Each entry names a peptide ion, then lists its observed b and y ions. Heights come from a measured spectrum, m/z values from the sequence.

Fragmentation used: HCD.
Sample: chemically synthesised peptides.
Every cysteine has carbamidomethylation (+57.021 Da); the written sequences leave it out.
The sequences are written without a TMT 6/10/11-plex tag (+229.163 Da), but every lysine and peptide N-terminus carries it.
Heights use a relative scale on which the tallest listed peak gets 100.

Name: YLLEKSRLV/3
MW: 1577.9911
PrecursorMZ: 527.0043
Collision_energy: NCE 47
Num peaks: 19
118.09 7 y1
231.17 26 y2
387.27 9 y3
393.23 100 b1
416.28 10 y5 2+
474.30 11 y4
480.81 1 y6 2+
506.32 76 b2
537.35 5 y7 2+
553.35 20 b5 2+
593.89 9 y8 2+
596.87 14 b6 2+
619.40 29 b3
748.44 17 b4
831.56 3 y5
960.60 4 y6
1073.69 5 y7
1186.77 3 y8
1192.73 4 b6

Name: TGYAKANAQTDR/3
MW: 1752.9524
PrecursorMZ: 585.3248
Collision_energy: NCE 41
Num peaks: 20
175.12 100 y1
290.15 3 y2
331.22 12 b1
388.24 8 b2
391.19 6 y3
490.30 22 b5 2+
525.82 19 b6 2+
551.30 16 b3
566.82 5 y8 2+
582.84 35 b7 2+
590.29 8 y5
602.34 5 y9 2+
618.36 19 b8 2+
622.34 8 b4
682.39 15 b9 2+
704.33 8 y6
712.38 22 y11 2+
732.91 4 b10 2+
775.37 14 y7
790.43 39 b11 2+

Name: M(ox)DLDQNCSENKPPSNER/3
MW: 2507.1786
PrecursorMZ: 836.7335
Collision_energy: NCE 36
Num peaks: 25
175.12 41 y1
304.16 6 y2
350.17 3 y6 2+
377.21 5 b1
418.20 3 y3
492.23 8 b2
505.24 3 y4
528.80 6 y7 2+
585.83 25 y8 2+
602.29 16 y5
605.32 4 b3
693.86 7 y10 2+
699.34 100 y6
720.34 14 b4
773.88 7 y11 2+
830.90 7 y12 2+
894.93 43 y13 2+
905.43 11 b11 2+
952.44 8 y14 2+
962.45 5 b6
1008.98 21 y15 2+
1056.60 5 y7
1066.50 16 y16 2+
1167.54 5 b16 2+
1170.64 10 y8

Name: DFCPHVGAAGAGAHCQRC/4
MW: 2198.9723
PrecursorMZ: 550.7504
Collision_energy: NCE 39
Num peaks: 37
179.05 17 y1
335.15 11 y2
345.20 38 b1
380.65 45 y5 2+
416.17 6 y6 2+
443.71 84 b5 2+
444.68 13 y7 2+
463.21 36 y3
480.20 5 y8 2+
484.55 1 y14 3+
492.27 42 b2
493.24 20 b6 2+
508.71 16 y9 2+
521.75 41 b7 2+
544.23 13 y10 2+
557.27 36 b8 2+
579.75 3 y11 2+
592.79 17 b9 2+
608.26 16 y12 2+
621.30 34 b10 2+
623.24 78 y4
652.30 100 b3
656.82 8 b11 2+
657.79 5 y13 2+
685.33 19 b12 2+
720.85 4 b13 2+
726.32 1 y14 2+
749.35 4 b4
760.30 29 y5
831.33 7 y6
886.41 7 b5
888.36 22 y7
959.39 5 y8
1016.41 14 y9
1087.45 5 y10
1215.51 4 y12
1314.58 1 y13

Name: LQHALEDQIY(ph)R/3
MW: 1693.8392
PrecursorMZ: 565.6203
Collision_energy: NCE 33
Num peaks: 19
175.12 9 y1
304.69 100 b3 2+
340.21 87 b4 2+
343.25 5 b1
396.75 21 b5 2+
418.15 9 y2
461.27 17 b6 2+
471.31 41 b2
518.78 15 b7 2+
531.23 11 y3
582.81 9 b8 2+
608.37 19 b3
612.77 3 y9 2+
659.29 8 y4
679.41 7 b4
774.32 23 y5
903.36 21 y6
1016.44 25 y7
1087.48 8 y8

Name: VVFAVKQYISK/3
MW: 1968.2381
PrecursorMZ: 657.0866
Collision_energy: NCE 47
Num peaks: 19
329.24 100 b1
376.28 25 y1
428.31 51 b2
463.31 41 y2
551.87 8 b6 2+
575.38 36 b3
576.39 23 y3
612.89 3 y6 2+
615.90 7 b7 2+
646.41 34 b4
662.42 2 y7 2+
697.43 3 b8 2+
697.94 4 y8 2+
739.46 13 y4
745.48 15 b5
771.48 2 y9 2+
821.01 1 y10 2+
867.51 8 y5
1224.77 1 y6

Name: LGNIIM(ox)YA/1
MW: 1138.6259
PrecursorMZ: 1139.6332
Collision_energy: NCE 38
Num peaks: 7
253.12 1 y2
343.25 19 b1
400.28 17 b2
514.32 100 b3
627.40 64 b4
740.49 35 b5
887.52 2 b6

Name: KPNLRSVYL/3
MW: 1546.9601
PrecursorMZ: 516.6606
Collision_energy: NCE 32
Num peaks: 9
132.10 18 y1
294.22 100 b1 2+
295.17 27 y2
399.77 9 b3 2+
456.31 9 b4 2+
481.27 9 y4
627.41 18 b7 2+
708.94 18 b8 2+
961.55 45 y8

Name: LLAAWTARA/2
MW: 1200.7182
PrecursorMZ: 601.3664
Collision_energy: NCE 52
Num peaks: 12
246.16 24 y2
317.19 11 y3
343.25 100 b1
418.24 6 y4
456.34 73 b2
527.38 88 b3
598.41 45 b4
604.32 5 y5
675.36 6 y6
746.39 2 y7
784.49 2 b5
859.48 2 y8

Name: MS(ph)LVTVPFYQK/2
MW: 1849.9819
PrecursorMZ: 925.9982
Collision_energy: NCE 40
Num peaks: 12
361.21 36 b1
376.28 57 y1
504.33 28 y2
528.21 6 b2
641.29 2 b3
667.40 26 y3
740.36 6 b4
911.52 100 y5
1010.59 10 y6
1111.63 11 y7
1210.70 4 y8
1323.79 2 y9

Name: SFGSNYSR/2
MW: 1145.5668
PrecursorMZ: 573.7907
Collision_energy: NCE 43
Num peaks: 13
175.12 96 y1
262.15 12 y2
317.20 46 b1
425.21 6 y3
464.27 27 b2
521.29 38 b3
539.26 6 y4
608.32 46 b4
626.29 5 y5
683.31 19 y6
722.37 100 b5
830.38 21 y7
885.43 13 b6

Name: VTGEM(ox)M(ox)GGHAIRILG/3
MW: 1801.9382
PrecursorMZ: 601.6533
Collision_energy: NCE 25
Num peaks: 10
390.25 67 y7 2+
458.31 33 y4
571.39 67 y5
594.30 33 y11 2+
616.35 67 b4
616.78 67 b10 2+
642.43 100 y6
673.33 33 b11 2+
763.39 33 b5
779.49 33 y7

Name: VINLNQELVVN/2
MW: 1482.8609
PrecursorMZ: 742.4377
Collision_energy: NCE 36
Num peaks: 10
133.06 29 y1
232.13 20 y2
329.24 21 b1
442.32 31 b2
556.37 91 b3
669.45 69 b4
783.49 82 b5
911.55 32 b6
1040.59 100 b7
1153.68 37 b8